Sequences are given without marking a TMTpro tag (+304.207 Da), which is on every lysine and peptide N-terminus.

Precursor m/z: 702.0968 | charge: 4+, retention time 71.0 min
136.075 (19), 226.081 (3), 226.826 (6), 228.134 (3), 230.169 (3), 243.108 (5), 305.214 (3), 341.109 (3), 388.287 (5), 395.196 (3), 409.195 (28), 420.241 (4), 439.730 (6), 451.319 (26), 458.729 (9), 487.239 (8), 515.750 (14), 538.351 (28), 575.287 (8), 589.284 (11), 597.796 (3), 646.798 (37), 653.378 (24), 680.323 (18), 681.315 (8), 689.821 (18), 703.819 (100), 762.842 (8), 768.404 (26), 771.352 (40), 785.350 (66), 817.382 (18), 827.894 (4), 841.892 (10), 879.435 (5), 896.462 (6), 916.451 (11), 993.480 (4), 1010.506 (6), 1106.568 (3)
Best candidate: DM[+15.9949]EHVGGFDNFILNQDDSK
Match probability: 0.98
Competing matches: none found
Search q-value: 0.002
Protein's organism: Bdellovibrio bacteriovorus
Neutral mass: 2804.358 Da
Order not fixed by the main ion series: M2-F11
Marked peaks:
- 451.319: y1
- 538.351: y2
- 653.378: y3
- 768.404: y4
- 896.462: y5
- 1010.506: y6
- 420.241: b1
- 785.350: b11²⁺
- 841.892: b12²⁺
- 879.435: y5-NH3
- 439.730: y5-H2O²⁺
- 993.480: y6-NH3
- 1106.568: y7-NH3
- 305.214: tag ion

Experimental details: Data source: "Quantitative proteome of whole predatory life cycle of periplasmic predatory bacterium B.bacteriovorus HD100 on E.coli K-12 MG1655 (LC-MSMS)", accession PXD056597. Species of origin: Bdellovibrio bacteriovorus HD100. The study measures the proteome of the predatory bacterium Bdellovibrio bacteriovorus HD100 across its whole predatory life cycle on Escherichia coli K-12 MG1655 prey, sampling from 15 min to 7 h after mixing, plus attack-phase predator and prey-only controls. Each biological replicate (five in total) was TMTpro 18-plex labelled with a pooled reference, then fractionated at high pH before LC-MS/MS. Cleavage enzyme: trypsin. Source instrument: Orbitrap Fusion Lumos.